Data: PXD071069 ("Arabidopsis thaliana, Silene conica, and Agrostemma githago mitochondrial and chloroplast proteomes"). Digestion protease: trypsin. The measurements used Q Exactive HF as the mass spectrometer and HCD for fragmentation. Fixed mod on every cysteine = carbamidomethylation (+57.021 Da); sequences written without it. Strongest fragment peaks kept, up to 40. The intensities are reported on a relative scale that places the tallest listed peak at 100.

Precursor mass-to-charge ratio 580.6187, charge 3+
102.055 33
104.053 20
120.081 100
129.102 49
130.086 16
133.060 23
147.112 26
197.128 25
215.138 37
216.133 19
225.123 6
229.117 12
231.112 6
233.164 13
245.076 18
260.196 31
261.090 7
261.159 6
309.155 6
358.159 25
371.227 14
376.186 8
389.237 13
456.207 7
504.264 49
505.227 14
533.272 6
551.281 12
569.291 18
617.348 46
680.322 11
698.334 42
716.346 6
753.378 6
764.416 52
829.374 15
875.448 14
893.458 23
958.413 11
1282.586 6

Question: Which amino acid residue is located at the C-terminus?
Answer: The residue is lysine (K).

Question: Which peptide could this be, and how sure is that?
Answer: ELSKEEMEFLDEIK (confidence 99%)

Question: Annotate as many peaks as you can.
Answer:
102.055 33 a1
104.053 20 imm(M)
120.081 100 imm(F)
129.102 49 y1-H2O
130.086 16 y1-NH3
133.060 23 none
147.112 26 y1
197.128 25 none
215.138 37 a2
216.133 19 SK internal
225.123 6 b2-H2O
229.117 12 LD internal
231.112 6 none
233.164 13 FL-CO internal
245.076 18 DE internal
260.196 31 y2
261.090 7 EM internal
261.159 6 FL internal
309.155 6 none
358.159 25 LDE internal
371.227 14 y3-H2O
376.186 8 FLD internal
389.237 13 y3
456.207 7 none
504.264 49 y4
505.227 14 EFLD internal
533.272 6 none
551.281 12 none
569.291 18 b5-H2O
617.348 46 y5
680.322 11 none
698.334 42 b6-H2O
716.346 6 b6
753.378 6 none
764.416 52 y6
829.374 15 b7-H2O
875.448 14 y7-H2O
893.458 23 y7
958.413 11 b8-H2O
1282.586 6 y10

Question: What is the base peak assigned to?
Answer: m/z 120.081, ion imm(F), the immonium ion of phenylalanine.

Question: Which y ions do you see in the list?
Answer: y1, y2, y3, y4, y5, y6, y7 and y10.

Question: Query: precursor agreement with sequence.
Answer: Referenced to the computed m/z of 580.6184, the error is +0.4 ppm.

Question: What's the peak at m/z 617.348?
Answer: For m/z 617.348, the assignment is y5: the last 5 residues (LDEIK), charge 1+.